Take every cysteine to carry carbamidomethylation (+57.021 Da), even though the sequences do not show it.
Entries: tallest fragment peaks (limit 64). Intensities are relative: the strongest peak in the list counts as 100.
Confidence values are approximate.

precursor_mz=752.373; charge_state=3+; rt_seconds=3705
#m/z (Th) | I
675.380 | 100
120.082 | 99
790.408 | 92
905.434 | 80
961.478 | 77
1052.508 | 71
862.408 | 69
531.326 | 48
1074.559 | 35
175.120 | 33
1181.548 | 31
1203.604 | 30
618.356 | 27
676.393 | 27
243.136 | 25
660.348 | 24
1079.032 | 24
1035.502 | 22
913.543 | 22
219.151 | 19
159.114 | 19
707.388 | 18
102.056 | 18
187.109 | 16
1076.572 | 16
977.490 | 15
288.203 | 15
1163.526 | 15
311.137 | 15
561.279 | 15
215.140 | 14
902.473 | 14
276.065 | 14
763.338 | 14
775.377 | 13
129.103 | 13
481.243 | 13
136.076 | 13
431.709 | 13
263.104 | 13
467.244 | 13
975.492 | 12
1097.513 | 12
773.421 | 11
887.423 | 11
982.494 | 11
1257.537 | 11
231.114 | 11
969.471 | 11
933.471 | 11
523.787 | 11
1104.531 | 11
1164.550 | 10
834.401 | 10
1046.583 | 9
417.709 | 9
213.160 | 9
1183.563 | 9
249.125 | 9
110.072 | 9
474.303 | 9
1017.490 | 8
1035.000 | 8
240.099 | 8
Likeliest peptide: VSN[Deamidated]QRFEVIEFDDGSGSVLR
Confidence: 95%
Formula: C97H151N27O35 | Monoisotopic mass: 2254.0866 Da | Explained intensity: 68% | Cleavages seen: 14 of 19 | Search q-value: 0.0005
Peak labels: 175.120 [y1] | 288.203 [y2] | 474.303 [y4] | 531.326 [y5] | 618.356 [y6] | 675.380 [y7] | 790.408 [y8] | 905.434 [y9] | 1052.508 [y10] | 1181.548 [y11] | 977.490 [y17++] | 1035.000 [y18++] | 187.109 [b2] | 862.408 [b7] | 431.709 [b7++] | 961.478 [b8] | 481.243 [b8++] | 1074.559 [b9] | 1203.604 [b10] | 887.423 [y9-H2O] | 1163.526 [y11-H2O] | 159.114 [a2] | 213.160 [internal VI] | 215.140 [internal IE-CO] | 243.136 [internal IE] | 263.104 [internal FD] | 561.279 [internal QRFE] | 102.056 [immonium E] | 120.082 [immonium F]

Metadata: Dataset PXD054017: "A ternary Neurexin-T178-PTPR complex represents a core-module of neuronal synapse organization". The study's record names Mus musculus and Rattus norvegicus. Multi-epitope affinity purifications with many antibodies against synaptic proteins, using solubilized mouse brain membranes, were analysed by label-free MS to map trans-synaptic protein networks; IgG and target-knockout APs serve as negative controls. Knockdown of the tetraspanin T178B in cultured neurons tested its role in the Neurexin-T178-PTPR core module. The peptides result from digestion with trypsin. Which fragmentation method? HCD.